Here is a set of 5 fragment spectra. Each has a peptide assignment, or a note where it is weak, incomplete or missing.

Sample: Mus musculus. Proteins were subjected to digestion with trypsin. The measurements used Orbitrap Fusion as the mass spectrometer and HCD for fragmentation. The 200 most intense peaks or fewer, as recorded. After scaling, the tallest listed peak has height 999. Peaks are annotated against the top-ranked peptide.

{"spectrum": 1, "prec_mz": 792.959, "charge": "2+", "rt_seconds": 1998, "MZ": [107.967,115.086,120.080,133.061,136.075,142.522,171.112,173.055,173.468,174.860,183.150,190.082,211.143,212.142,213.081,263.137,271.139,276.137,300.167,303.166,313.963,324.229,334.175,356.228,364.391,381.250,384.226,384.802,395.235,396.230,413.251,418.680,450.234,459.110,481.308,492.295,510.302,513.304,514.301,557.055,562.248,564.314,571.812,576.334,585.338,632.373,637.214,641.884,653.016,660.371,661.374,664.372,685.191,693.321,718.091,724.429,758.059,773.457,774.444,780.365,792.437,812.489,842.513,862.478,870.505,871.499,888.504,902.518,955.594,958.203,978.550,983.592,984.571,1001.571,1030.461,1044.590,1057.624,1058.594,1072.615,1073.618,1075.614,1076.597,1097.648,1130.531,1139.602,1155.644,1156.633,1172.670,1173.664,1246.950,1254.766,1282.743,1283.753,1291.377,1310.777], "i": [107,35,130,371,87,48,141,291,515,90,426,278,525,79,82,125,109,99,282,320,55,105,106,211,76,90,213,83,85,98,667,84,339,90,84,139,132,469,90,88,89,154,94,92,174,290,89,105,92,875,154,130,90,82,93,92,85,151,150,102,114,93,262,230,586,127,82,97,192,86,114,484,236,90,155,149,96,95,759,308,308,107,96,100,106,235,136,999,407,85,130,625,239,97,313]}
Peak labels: y1 133.061, y2 190.082, y3 303.166, y5 513.304, y10 978.550, y11 1075.614, y12 1172.670, b2 300.167, b3 413.251, b4 510.302, b6 664.372, b8 862.478, b10 1072.615, b11^2+ 585.338, b12 1282.743, b12^2+ 641.884, y2-NH3 173.055, y11-NH3 1058.594, y12-NH3 1155.644, b3-H2O 395.235, b3-NH3 396.230, b4-H2O 492.295, b11-H2O^2+ 576.334, internal IG 171.112, internal LP-CO 183.150, internal LP 211.143, internal LPI 324.229, internal K(gg)L 356.228, internal PIIG 381.250, internal PPGPT 450.234, b10 isotope 1073.618, y12 isotope 1173.664, b12 isotope 1283.753
Top hit: GK(gg)LPPGPTPLPIIGN
Assignment confidence: 99%
Formula: C73H121N19O20
Matched intensity: 52%
Measured neutral mass: 1583.903 Da

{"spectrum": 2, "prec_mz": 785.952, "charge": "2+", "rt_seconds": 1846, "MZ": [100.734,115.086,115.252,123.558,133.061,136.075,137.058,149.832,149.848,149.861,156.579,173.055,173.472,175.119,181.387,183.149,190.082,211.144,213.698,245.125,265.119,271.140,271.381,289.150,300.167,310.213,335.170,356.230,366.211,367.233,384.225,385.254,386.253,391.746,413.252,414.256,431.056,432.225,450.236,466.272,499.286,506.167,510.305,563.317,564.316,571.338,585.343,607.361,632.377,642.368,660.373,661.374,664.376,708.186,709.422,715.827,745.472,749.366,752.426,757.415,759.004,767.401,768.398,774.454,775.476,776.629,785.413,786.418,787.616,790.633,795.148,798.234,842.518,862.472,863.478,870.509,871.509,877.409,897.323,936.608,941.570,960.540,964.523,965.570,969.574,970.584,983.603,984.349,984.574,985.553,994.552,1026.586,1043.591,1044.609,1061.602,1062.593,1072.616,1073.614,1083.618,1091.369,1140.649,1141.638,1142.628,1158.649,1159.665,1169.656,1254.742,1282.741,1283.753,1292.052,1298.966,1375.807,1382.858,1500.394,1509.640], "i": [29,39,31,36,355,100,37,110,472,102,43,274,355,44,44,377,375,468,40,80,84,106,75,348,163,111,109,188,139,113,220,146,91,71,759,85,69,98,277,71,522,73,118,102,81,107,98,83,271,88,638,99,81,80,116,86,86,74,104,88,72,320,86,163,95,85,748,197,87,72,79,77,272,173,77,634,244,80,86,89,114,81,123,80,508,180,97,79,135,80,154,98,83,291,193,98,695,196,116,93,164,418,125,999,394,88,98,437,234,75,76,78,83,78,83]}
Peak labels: y1 133.061, y2 190.082, y3 289.150, y5 499.286, y7 709.422, y11 1061.602, y12 1158.649, b2 300.167, b3 413.252, b4 510.305, b5 607.361, b6 664.376, b8 862.472, b10 1072.616, b11 1169.656, b11^2+ 585.343, b12 1282.741, y2-NH3 173.055, y3-H2O 271.140, y4-H2O 384.225, y11-H2O 1043.591, y12-H2O 1140.649, y12-NH3 1141.638, a3 385.254, internal PIV 310.213, internal PIVG 367.233, internal PPGPT 450.236, internal PGPTPL 563.317, b3 isotope 414.256, b8 isotope 863.478, b10 isotope 1073.614, b12 isotope 1283.753
Top hit: GK(gg)LPPGPTPLPIVGN
Assignment confidence: 99%
Formula: C72H119N19O20
Matched intensity: 40%
Measured neutral mass: 1569.889 Da

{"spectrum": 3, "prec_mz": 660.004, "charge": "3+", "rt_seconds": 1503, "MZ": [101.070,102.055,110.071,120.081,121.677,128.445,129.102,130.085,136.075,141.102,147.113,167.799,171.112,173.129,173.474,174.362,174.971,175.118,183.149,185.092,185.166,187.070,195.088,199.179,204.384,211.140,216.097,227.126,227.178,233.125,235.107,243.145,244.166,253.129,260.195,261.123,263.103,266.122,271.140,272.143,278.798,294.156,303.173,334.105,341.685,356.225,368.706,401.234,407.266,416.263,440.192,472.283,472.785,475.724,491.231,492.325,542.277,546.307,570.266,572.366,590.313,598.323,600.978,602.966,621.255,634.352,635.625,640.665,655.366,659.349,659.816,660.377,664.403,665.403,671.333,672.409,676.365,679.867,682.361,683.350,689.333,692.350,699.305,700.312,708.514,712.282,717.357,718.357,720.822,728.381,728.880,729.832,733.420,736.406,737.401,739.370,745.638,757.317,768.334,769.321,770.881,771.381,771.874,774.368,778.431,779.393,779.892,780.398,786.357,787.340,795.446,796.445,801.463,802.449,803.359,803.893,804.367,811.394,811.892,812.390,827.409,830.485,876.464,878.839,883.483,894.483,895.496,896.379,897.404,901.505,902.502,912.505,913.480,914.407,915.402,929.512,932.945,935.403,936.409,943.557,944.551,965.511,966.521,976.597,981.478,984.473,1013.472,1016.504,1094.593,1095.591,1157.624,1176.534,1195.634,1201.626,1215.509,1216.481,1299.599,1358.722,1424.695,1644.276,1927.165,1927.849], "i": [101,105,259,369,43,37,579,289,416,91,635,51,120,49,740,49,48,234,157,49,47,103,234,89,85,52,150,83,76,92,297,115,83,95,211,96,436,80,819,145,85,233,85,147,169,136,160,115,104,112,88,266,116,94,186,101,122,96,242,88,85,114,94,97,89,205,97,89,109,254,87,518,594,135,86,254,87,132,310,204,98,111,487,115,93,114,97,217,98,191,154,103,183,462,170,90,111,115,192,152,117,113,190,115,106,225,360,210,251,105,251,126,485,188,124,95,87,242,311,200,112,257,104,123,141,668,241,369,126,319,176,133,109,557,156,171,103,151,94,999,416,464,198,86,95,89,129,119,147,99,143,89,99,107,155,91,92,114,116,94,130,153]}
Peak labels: y1 147.113, y2 260.195, y3 407.266, y6 664.403, y7 801.463, y7^2+ 401.234, y8 929.512, y10 1157.624, y12^2+ 718.357, y14^2+ 811.394, b2 356.225, b5 689.333, b7 935.403, b9 1176.534, y1-H2O 129.102, y1-NH3 130.085, y8-NH3 912.505, y13-NH3^2+ 774.368, y14-CH4SO^2+ 779.393, b6-NH3 803.359, b12-NH3^2+ 720.822, internal GEM(ox) 334.105, Imm-Q 101.070, Imm-E 102.055, Imm-H 110.071, Imm-F 120.081, y6 isotope 665.403, y14-CH4SO^2+ isotope 779.892, y14-CH4SO^2+ 2nd isotope 780.398, b6-NH3 isotope 804.367, y14^2+ isotope 811.892, y14^2+ 2nd isotope 812.390, b7 isotope 936.409
Top hit: LK(gg)GEM(ox)MDLQHGSLFLK with an M+1 precursor
Assignment confidence: 70%
Competing matches: LK(gg)GEMM(ox)DLQHGSLFLK with an M+1 precursor [30%]
Measured neutral mass: 1976.990 Da (M+1 peak)

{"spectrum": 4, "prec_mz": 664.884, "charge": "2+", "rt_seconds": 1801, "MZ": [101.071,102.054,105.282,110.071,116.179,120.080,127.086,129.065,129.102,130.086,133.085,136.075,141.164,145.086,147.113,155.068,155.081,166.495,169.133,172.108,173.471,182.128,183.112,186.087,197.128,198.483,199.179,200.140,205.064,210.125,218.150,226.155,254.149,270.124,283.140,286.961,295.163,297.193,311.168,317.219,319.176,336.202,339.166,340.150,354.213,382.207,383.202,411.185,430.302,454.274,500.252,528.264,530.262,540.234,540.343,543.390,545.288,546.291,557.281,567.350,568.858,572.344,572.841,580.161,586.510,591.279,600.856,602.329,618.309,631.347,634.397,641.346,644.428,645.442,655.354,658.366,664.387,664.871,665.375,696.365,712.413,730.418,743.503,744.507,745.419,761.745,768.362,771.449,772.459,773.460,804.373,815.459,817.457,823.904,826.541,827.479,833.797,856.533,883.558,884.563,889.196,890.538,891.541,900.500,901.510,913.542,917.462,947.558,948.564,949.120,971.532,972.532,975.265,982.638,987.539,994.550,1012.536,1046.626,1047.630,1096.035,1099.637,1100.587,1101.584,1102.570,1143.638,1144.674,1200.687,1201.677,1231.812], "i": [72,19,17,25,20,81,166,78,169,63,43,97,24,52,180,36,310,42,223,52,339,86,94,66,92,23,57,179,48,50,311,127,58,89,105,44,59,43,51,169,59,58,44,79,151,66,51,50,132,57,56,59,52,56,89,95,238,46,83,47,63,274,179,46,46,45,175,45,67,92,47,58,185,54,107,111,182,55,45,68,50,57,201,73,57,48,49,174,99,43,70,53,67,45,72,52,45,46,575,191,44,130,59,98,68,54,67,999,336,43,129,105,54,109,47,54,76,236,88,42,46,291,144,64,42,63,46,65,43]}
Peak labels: y1 147.113, y2 218.150, y3 317.219, y4 430.302, y5 543.390, y6 644.428, y7 743.503, y8 890.538, y9 947.558, y10 1046.626, y11^2+ 572.344, y12 1200.687, y12^2+ 600.856, b2 129.065, b3 186.087, b4 283.140, b5 382.207, y1-H2O 129.102, y1-NH3 130.086, y2-H2O 200.140, y8-CH4SO 826.541, y9-CH4SO 883.558, y11-CH4SO^2+ 540.343, y12-CH4SO^2+ 568.858, b9-H2O 768.362, a2 101.071, a5 354.213, internal GPV 254.149, internal GPVG 311.168, internal PVGM(ox)V 500.252, y11^2+ isotope 572.841, y7 isotope 744.507, y9-CH4SO isotope 884.563, y8 isotope 891.541, y9 isotope 948.564, y10 isotope 1047.630
Top hit: GAGPVGM(ox)VTLLVAK
Assignment confidence: 99%
Formula: C59H105N15O17S
Matched intensity: 46%
Measured neutral mass: 1327.753 Da

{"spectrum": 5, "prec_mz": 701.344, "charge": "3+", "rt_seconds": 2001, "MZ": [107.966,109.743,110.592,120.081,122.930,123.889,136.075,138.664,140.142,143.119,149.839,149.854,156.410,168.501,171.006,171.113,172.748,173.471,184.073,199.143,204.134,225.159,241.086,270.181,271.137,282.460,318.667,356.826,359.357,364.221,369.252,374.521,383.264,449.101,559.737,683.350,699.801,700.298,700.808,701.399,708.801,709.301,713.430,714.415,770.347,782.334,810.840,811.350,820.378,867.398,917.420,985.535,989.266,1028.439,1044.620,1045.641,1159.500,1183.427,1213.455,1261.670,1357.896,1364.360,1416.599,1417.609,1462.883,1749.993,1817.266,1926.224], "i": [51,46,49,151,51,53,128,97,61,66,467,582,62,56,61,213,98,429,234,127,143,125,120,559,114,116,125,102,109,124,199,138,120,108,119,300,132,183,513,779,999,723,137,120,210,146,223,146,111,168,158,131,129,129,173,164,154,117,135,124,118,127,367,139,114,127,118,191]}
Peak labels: y2 204.134, y7 770.347, y8 917.420, y10 1159.500, y12 1416.599, y12^2+ 708.801, y13^2+ 782.334, y14^2+ 810.840, y15^2+ 867.398, b2 171.113, b3 270.181, b4 369.252, y9-NH3 1028.439, a2 143.119, Imm-F 120.081, y12^2+ isotope 709.301, y12 isotope 1417.609
Top hit: GLVVLGFPC(cam)NQFGHQEN(deam)GK
Assignment confidence: 90%
Competing matches: GLVVLGFPC(cam)NQFGHQ(deam)ENGK [5%]
Formula: C93H140N26O28S
Matched intensity: 36%
Measured neutral mass: 2101.010 Da